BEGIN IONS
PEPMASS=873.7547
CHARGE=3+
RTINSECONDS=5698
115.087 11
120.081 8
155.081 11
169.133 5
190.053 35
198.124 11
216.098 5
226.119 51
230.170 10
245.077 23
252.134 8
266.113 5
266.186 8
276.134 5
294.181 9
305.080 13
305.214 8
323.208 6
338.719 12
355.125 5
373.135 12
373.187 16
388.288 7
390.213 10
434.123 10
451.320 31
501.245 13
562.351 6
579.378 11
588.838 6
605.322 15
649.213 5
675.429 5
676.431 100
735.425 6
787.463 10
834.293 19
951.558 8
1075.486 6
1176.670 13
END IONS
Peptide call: [Acetyl]-M[Oxidation]DEQSQGMQGPPVPQFQPQK[TMTpro]
Probability: 0.99
PTMs: acetylation on the N-terminus, oxidation on M1 and a TMTpro tag on K20 | Elemental formula: C106[13C]7H176N28[15N]2O37S2 | Calculated monoisotopic mass: 2618.2430 Da | Error: -0.3 ppm | Explained intensity: 84% | Bonds covered: 11 of 19 | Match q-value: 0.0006 | Neutral mass: 2618.242 Da | Order not shown by the fragments: Q4-S5, Q6-G7, M8-G10, P11-V13, P14-Q15, F16-Q17
Assigned peaks: y3 at 676.431, internal PQ at 226.119, b1 at 190.053, y1 at 451.320, internal DE at 245.077, b7 at 834.293, internal PQF at 373.187, internal PQFQ at 501.245, y7 at 1176.670, b2 at 305.080, internal DEQ at 373.135, y3++ at 338.719, y2 at 579.378, internal PQ-CO at 198.124, internal GP at 155.081, b3 at 434.123, y4-NH3 at 787.463, internal PPV at 294.181, internal GPP at 252.134, intact tag at 305.214, F immonium at 120.081, y5 at 951.558, y10++ at 735.425, y7++ at 588.838, y2-NH3 at 562.351, b5 at 649.213, internal DEQ-H2O at 355.125, internal QF at 276.134, internal QS at 216.098

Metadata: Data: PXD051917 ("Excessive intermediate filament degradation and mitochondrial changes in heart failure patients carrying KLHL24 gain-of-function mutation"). The sample originates from Homo sapiens. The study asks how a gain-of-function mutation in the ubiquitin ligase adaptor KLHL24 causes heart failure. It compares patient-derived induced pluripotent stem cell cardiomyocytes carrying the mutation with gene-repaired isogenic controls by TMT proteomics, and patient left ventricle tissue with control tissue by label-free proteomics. The digesting enzyme was trypsin. The peptide ions were fragmented by HCD; the mass spectrometer was Orbitrap Exploris 480.